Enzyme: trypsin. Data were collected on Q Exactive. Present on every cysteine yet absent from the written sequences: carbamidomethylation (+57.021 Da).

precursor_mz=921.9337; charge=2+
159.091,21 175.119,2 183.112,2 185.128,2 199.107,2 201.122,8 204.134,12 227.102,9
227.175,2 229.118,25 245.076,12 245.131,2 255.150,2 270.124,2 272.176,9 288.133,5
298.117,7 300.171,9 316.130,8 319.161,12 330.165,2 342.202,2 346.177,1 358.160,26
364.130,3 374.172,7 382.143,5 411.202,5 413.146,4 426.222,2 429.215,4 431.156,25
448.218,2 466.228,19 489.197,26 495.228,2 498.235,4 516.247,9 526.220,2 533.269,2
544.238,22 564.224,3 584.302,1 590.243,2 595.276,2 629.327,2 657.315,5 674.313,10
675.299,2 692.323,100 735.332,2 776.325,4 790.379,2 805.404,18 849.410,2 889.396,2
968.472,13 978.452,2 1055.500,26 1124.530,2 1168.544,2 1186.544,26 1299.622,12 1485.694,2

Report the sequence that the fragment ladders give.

At charge 2+, a precursor m/z of 921.9337 gives a neutral mass of 1841.853 Da.

Take water plus a proton (19.018) as the start and read the y series from the C-terminus:
y2 204.134: +185.116 = perhaps G + K (order unknown)
y3 319.161: +115.027 = D
y4 466.228: +147.067 = F
y5 595.276: +129.048 = E
y6 692.323: +97.047 = P
y7 805.404: +113.081 = L/I
y8 968.472: +163.068 = Y
y9 1055.500: +87.028 = S
y10 1186.544: +131.044 = M
y11 1299.622: +113.078 = L/I
y12 1485.694: +186.072 = W
MH+ exceeds the last y ion by 357.17, corresponding to a gap, not read here

b-ion series, N-terminus onward, starting at 1.007 (a proton):
b2 229.118: +228.111 = perhaps D + L/I, or E + V, or M + P (order unknown)
b3 358.160: +129.042 = E
b4 544.238: +186.078 = W
b5 657.315: +113.077 = L/I

Result: [228.111 Da]EWLMSYLPEFD[185.116 Da], incomplete where a mass is shown. Read L as L or I.

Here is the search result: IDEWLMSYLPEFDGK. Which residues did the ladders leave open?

228.111 Da is ID, whose residues add up to 228.111.
185.116 Da is GK, whose residues add up to 185.116.
The peptide's calculated mass is 1841.855 Da.

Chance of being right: 0.99
Fragment annotation: y2+ +GK (204.134); y3+ +D (319.161); y4+ +F (466.228); y5+ +E (595.276); y6+ +P (692.323); y7+ +L (805.404); y8+ +Y (968.472); y9+ +S (1055.500); y10+ +M (1186.544); y11+ +L (1299.622); y12+ +W (1485.694); b2+ +ID (229.118); b3+ +E (358.160); b4+ +W (544.238); b5+ +L (657.315); y4-H2O+ (448.218); y6-H2O+ (674.313); y6-NH3+ (675.299); y10-H2O+ (1168.544); b4-H2O+ (526.220); a2+ (201.122); a3+ (330.165); a4+ (516.247); a5+ (629.327); internal-PE-CO (199.107); internal-PE (227.102); internal-DE (245.076); internal-LM (245.131); internal-WL-CO (272.176); internal-EW-CO (288.133); internal-EW-H2O (298.117); internal-WL (300.171); internal-EW (316.130); internal-MSY-H2O (364.130); internal-PEF (374.172); internal-MSY (382.143); internal-EWL-H2O (411.202); internal-DEW-H2O (413.146); internal-EWL (429.215); internal-DEW (431.156); internal-PEFD (489.197); internal-LMSY (495.228); imm W (159.091)